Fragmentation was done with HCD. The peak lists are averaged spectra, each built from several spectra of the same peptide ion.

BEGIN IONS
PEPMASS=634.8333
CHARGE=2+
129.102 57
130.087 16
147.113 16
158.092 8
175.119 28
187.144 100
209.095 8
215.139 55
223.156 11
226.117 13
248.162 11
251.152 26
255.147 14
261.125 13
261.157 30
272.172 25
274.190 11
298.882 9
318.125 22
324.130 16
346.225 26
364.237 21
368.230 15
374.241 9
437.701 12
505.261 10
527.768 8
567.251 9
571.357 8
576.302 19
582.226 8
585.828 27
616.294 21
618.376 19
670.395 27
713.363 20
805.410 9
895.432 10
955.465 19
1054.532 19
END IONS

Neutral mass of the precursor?
It comes to 1267.652 Da, via (m/z − 1.00728) × 2.

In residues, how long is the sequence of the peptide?
11 residues long.

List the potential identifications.
#1 TLVNQHSDINK (secure)

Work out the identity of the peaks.
147.113 -> y1 | 261.157 -> y2 | 374.241 -> y3 | 576.302 -> y5 | 713.363 -> y6 | 955.465 -> y8 | 1054.532 -> y9 | 527.768 -> y9^2 | 215.139 -> b2 | 895.432 -> b8 | 129.102 -> y1-18 | 130.087 -> y1-17 | 187.144 -> a2

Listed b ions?
b2 and b8.

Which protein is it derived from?
Putative dimethyl sulfoxide reductase chain YnfE (ynfE, P77374), residues 475 to 485.

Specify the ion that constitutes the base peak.
m/z 187.144 is due to a2, that is, the first 2 residues (TL), charge 1+, minus CO.